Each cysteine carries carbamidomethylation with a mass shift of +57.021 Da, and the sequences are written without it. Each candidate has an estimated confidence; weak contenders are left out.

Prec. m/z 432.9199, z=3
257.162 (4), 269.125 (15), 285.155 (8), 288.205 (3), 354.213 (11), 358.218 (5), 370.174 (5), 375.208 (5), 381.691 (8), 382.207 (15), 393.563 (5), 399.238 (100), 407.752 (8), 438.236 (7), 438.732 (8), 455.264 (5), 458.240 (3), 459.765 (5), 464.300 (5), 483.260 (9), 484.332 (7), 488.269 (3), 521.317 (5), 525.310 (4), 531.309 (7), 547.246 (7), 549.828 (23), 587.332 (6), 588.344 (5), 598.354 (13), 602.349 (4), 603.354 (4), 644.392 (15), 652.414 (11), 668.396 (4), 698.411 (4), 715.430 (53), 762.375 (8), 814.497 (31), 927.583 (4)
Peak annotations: y3 = 375.208, y4 = 531.309, y5 = 644.392, y6 = 715.430, y6++ = 358.218, y7 = 814.497, y7++ = 407.752, y8 = 927.583, y8++ = 464.300, y9++ = 521.317, y10++ = 549.828, y11++ = 598.354, b4 = 370.174, b5 = 483.260, y7-NH3++ = 399.238, a5 = 455.264, internal PGN = 269.125, internal GNI = 285.155, internal PGNI = 382.207
ID: TPGNIVAIRPMK
Match confidence: 99%
PTMs: none
Formula: C57H101N17O15S
Cleavages seen: 9 of 11
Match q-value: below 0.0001
Protein match: Cell shape-determining protein MreB (mreB, A0A7Y4M679)
Protein positions: 65-76
Observed mass: 1295.738 Da
Stretches of unproven order: P10-K12

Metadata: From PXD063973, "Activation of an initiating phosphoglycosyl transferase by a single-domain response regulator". Source species: Myxococcus xanthus DK 1622. Experimental condition: strain: DK1622 background; material: cells. Enzyme used for proteolysis: trypsin. Instrument: Orbitrap Exploris 480 (fragmentation by HCD).